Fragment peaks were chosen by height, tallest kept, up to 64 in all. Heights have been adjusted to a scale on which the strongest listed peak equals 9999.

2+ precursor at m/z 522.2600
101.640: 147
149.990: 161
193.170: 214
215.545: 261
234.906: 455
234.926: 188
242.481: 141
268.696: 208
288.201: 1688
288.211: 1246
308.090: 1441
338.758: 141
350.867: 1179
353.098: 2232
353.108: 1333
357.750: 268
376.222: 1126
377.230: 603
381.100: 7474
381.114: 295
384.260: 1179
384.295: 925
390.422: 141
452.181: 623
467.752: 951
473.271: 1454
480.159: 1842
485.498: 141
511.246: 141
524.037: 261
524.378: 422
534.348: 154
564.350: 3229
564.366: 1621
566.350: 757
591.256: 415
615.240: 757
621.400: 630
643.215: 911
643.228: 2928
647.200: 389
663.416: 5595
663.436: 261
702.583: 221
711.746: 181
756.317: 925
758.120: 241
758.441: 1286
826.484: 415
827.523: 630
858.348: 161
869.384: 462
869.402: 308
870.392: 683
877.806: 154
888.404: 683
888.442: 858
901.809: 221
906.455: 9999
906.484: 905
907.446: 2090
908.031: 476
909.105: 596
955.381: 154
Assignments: 288.201 -> y2 | 564.350 -> y4 | 663.416 -> y5 | 906.455 -> y6 | 381.100 -> b2 | 480.159 -> b3 | 643.228 -> b4 | 756.317 -> b5 | 869.402 -> b6 | 384.260 -> y3-17 | 353.098 -> a2 | 473.271 -> precursor-98^2 | 376.222 -> int. VYI
Proposed peptide: HY[Phospho]VYIIR
Estimated probability: 0.99
Mods: phosphorylation on Y2 | Molecular formula: C47H71N12O13P | Monoisotopic mass: 1042.5001 Da | Matched intensity: 59% | Cleavages seen: 6 of 6 | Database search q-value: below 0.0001 | Source protein: SH3 and PX domain-containing protein 2B (SH3PXD2B, A1X283) | Protein positions: 24-30 | Observed mass: 1042.505 Da

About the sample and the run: The sample derives from Homo sapiens. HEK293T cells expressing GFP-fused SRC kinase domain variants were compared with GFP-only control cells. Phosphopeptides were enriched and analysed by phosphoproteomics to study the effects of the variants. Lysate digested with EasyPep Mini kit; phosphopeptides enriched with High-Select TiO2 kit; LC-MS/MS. Sample details: strain: HEK293T; material: cell lysate; extract: TiO2 phosphopeptide enrichment. Proteins were digested with trypsin.